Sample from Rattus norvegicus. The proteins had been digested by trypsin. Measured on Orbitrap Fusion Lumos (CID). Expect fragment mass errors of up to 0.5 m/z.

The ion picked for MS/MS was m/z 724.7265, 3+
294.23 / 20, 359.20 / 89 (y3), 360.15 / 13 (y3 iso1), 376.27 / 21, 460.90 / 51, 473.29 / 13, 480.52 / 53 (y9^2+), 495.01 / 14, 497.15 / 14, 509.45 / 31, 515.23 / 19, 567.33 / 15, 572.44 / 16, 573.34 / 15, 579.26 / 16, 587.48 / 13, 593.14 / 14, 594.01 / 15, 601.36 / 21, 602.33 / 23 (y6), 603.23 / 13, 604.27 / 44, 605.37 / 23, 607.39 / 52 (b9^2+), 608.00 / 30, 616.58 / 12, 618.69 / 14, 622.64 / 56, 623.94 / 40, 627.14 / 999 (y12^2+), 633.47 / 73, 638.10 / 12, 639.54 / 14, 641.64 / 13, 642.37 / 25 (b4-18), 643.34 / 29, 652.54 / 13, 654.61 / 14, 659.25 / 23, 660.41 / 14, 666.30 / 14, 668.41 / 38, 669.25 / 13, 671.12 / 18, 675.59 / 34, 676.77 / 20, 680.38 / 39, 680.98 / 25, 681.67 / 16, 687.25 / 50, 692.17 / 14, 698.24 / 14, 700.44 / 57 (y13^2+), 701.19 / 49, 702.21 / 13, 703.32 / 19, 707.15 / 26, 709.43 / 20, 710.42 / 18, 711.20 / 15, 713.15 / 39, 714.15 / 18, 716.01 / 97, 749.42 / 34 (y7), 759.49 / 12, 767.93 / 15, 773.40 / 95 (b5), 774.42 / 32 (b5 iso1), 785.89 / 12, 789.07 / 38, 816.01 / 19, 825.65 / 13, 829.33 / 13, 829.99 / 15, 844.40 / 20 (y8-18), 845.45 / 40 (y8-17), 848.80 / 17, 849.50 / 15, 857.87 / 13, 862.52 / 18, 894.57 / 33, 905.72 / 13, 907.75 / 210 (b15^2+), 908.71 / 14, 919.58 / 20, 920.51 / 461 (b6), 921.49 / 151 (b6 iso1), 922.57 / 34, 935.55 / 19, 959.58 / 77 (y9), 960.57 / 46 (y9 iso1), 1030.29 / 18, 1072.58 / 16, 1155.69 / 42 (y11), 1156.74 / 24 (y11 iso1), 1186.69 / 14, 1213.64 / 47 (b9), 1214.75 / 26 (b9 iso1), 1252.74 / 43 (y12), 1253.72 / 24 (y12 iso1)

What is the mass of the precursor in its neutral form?
(m/z − 1.00728) × 3 = 2171.158 Da.

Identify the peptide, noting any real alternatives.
{"[+229.1629]-MDPSLFPPVPLFSGVPSR": "99%"}

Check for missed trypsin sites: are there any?
None present.